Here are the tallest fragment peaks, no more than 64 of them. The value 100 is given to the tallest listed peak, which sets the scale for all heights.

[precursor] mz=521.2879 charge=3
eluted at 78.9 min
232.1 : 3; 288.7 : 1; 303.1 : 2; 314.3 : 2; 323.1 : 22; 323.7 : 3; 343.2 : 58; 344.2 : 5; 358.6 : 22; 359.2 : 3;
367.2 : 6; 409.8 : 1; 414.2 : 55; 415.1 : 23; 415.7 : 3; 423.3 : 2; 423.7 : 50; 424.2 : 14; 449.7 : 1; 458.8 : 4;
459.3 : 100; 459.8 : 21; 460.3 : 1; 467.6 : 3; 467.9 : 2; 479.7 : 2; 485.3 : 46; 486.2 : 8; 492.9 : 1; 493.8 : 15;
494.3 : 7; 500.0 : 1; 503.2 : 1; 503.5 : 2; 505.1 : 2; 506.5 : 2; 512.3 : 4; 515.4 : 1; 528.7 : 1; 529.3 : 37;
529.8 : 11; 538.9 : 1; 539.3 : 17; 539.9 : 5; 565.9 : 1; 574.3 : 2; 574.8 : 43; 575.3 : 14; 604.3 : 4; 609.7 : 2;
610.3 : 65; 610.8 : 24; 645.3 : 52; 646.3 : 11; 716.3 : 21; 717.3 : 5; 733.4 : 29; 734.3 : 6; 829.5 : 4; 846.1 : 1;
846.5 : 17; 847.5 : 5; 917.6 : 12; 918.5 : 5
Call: (tmtpro)-WIEIAC(cam)AAPAR, 99%
Modifications: a TMTpro tag on the N-terminus and carbamidomethylation on C6
Chemical formula: C64[13C]7H113N17[15N]2O18S
Calculated mass: 1560.8407 Da
Matched intensity: 68%
Bond coverage: 7 of 10
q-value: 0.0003
Observed mass: 1560.842 Da
Residues whose order the peaks leave open: W1-I2, P9-R11
Peak identities: [(323.1, "y6^2+"), (343.2, "y3"), (358.6, "y7^2+"), (414.2, "y4"), (459.3, "b5^2+"), (479.7, "y9^2+"), (485.3, "y5"), (486.2, "y5 iso1"), (539.3, "b6^2+"), (574.8, "b7^2+"), (604.3, "b2"), (610.3, "b8^2+"), (645.3, "y6"), (646.3, "y6 iso1"), (716.3, "y7"), (717.3, "y7 iso1"), (733.4, "b3"), (734.3, "b3 iso1"), (829.5, "y8"), (846.5, "b4"), (847.5, "b4 iso1"), (917.6, "b5"), (918.5, "b5 iso1")]

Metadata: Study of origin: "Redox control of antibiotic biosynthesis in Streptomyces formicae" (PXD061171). Sample from Streptomyces formicae. Sample details: material: whole-cell biomass; medium: SFM agar; time: 5 days growth. Digestion protease: trypsin. Spectra were acquired by CID fragmentation; the instrument was Orbitrap Eclipse. Fragment masses are of low resolution, good to about 0.5 m/z.